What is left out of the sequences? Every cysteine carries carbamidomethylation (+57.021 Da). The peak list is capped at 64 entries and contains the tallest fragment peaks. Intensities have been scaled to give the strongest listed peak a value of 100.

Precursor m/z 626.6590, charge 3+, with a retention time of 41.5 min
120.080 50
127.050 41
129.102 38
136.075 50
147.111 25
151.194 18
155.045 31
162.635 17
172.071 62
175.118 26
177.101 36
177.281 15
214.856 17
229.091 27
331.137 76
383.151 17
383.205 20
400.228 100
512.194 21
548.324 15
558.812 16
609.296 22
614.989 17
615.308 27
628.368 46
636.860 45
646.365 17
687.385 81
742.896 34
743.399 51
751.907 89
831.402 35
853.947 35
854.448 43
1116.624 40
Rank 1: GNGFETGVNLDKVVETAK
Estimated confidence: 90%
Mods: none
Chemical formula: C81H132N22O29
Explained intensity: 56%
Backbone bonds with an ion: 8 of 17
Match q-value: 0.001
Taxon: Caenorhabditis elegans
Interpreted peaks: 751.907 (y14++), 687.385 (y13++), 172.071 (b2), 743.399 (y14-NH3++), 120.080 (immonium F), 628.368 (y6-H2O), 636.860 (y12++), 854.448 (y16++ isotope), 1116.624 (y10), 129.102 (y1-H2O), 853.947 (y16++), 742.896 (y14-H2O++), 155.045 (b2-NH3), 229.091 (b3), 147.111 (y1), 646.365 (y6), 558.812 (y10++)

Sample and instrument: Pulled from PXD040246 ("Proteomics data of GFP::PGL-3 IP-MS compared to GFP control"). The material is from Caenorhabditis elegans. Protein digestion was performed with trypsin. These are HCD spectra acquired on Orbitrap Exploris 480.